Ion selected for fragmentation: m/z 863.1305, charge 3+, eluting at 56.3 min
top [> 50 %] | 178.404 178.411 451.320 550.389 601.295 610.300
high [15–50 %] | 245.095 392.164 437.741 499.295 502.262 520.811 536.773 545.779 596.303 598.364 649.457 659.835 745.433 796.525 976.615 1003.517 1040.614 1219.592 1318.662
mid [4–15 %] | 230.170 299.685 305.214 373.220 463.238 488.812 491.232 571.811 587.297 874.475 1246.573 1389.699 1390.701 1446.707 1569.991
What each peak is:
- 451.320: y1
- 550.389: y2
- 649.457: y3
- 796.525: y4
- 1040.614: y6
- 520.811: y6^2+
- 499.295: b2
- 598.364: b3
- 299.685: b3^2+
- 745.433: b4
- 373.220: b4^2+
- 874.475: b5
- 437.741: b5^2+
- 1003.517: b6
- 502.262: b6^2+
- 545.779: b7^2+
- 1219.592: b8
- 610.300: b8^2+
- 1318.662: b9
- 659.835: b9^2+
- 1389.699: b10
- 1446.707: b11
- 976.615: y6-64
- 488.812: y6-64^2+
- 536.773: b7-18^2+
- 601.295: b8-18^2+
- 245.095: internal PM(ox)
- 392.164: internal PM(ox)F
- 491.232: internal PM(ox)FV
- 305.214: whole tag
- 1390.701: b10 isotope
Top candidate: (tmtpro)-GHVFEESQ(deam)VAGTPM(ox)FVVK(tmtpro) - 95%
Modified residues: a TMTpro tag on the N-terminus, deamidation on Q8, oxidation on M14 and a TMTpro tag on K18
Elemental formula: C105[13C]14H185N23[15N]4O34S
Calculated monoisotopic mass: 2586.3649 Da
Precursor error: +1.8 ppm
Matched intensity: 80%
Cleavages seen: 15 of 17
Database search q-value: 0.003
Organism: Homo sapiens

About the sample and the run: The analysed material came from Homo sapiens. Experimental condition: strain: HCT116; material: cell lysate; extract: soluble fraction after 48-58 °C heat gradient; multiplexed treatments: water control, O-acetyl-ADP-ribose, ADP-ribose, nicotinamide, NAD, AMP (1 mM each). Digested with trypsin. Spectra were acquired by HCD fragmentation; the instrument was Orbitrap Fusion Lumos.